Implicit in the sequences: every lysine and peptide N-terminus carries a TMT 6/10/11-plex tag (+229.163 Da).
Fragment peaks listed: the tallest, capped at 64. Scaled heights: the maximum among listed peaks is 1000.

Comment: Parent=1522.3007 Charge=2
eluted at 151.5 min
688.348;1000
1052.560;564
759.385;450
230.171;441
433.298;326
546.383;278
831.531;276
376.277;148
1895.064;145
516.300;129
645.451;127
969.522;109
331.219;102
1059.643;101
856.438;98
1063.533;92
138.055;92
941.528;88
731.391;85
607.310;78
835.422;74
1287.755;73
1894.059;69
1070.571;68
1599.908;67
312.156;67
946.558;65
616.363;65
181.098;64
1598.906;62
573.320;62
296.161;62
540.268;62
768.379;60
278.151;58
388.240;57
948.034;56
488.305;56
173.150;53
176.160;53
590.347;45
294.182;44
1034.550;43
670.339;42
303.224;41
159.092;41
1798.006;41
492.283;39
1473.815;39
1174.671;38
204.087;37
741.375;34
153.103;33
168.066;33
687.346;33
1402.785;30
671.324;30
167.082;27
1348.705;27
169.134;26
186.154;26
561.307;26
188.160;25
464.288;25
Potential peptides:
#1 TGQGDAPLT[+79.9663]PPTPVDLDLDWVLGK - 60%
#2 TGQGDAPLTPPT[+79.9663]PVDLDLDWVLGK - 40%
Too few site-determining ions to place the modification firmly.
Protein's organism: Mus musculus
Observed mass: 3042.587 Da
Ion assignments (first sequence):
159.092: immonium W
230.171: cleaved tag
278.151: PPT-H2O internal
296.161: PPT internal
303.224: a_1
312.156: PVD internal
331.219: b_1
376.277: y_1
388.240: b_2
433.298: y_2
488.305: a_3
492.283: PPTPV internal
516.300: b_3
540.268: PVDLD internal
546.383: y_3
573.320: b_4
607.310: PPTPVD internal
645.451: y_4
670.339: b_5-H2O
671.324: b_5-NH3
688.348: b_5
731.391: a_6
741.375: b_6-H2O
759.385: b_6
831.531: y_5
856.438: b_7
941.528: a_8
946.558: y_6
969.522: b_8
1052.560: b_9-H3PO4
1059.643: y_7
1174.671: y_8
1287.755: y_9
1402.785: y_10
1598.906: y_12
1599.908: y_12 isotope
1894.059: y_15
1895.064: y_15 isotope

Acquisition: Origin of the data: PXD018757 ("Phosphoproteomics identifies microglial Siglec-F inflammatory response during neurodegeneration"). Sample: Mus musculus. Recorded for this sample: method: TMT labelled, phosphopeptide enrichment, LC-MS/MS. The digestion used trypsin. MS/MS fragmentation: HCD.